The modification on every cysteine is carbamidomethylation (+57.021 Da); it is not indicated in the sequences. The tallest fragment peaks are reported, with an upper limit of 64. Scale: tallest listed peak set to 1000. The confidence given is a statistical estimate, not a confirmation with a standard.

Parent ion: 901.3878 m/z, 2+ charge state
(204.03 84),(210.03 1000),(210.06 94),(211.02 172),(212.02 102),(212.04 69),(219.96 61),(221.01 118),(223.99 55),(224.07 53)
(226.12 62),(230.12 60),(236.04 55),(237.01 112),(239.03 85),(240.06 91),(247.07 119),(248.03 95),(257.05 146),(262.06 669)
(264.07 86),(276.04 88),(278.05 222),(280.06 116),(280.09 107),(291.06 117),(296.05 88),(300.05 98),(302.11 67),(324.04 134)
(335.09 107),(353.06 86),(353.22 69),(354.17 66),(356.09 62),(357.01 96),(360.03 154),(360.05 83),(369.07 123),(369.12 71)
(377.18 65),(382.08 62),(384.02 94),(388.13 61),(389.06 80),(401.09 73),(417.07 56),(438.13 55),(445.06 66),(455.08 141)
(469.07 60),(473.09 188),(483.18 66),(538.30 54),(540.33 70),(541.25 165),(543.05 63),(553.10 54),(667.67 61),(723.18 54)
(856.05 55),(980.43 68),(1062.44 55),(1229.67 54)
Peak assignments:
y(4): 541.25
Sequence: ANNDGVAVFDEECSFK
Confidence in the match: uncertain, 60%
Next best: n/a
Measured neutral mass: 1800.761 Da

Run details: Sampled organism(s): Saccharomyces cerevisiae. Recorded for this sample: material: cells; treatment: GFP-Trap pull-down of NS-mtGFP; medium: SLac-Ura with 0.5% galactose; time: 20 h growth; extract: on-bead tryptic digest. The enzyme used for digestion was trypsin. The measurements were made on impact II. The peak lists were processed by MaxQuant, which moves fragments of known charge to their 1+ m/z.